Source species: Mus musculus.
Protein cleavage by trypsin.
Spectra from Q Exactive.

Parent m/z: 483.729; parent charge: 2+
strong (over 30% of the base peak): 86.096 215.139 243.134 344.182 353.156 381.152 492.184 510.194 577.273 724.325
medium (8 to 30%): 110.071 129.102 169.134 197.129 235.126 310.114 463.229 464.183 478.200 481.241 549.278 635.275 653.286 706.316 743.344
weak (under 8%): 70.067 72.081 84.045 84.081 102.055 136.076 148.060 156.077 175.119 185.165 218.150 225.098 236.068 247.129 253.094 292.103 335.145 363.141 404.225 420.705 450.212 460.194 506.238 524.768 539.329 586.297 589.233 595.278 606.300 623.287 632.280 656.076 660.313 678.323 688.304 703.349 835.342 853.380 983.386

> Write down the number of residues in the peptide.
Number of residues: 9.

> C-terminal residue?
That is glutamate (E).

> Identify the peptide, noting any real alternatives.
LEAGDHPVE (prob. 0.99)

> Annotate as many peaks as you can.
70.067 → imm P
72.081 → imm V
84.045 → imm E-18
86.096 → imm L/I
102.055 → imm E
110.071 → imm H
148.060 → y1
169.134 → PV-28 internal
197.129 → PV internal
215.139 → a2
225.098 → DH-28 internal
243.134 → b2
247.129 → y2
253.094 → DH internal
310.114 → GDH internal
344.182 → y3
381.152 → AGDH internal
463.229 → y4-18
481.241 → y4
635.275 → y6-18
653.286 → y6
706.316 → y7-18
724.325 → y7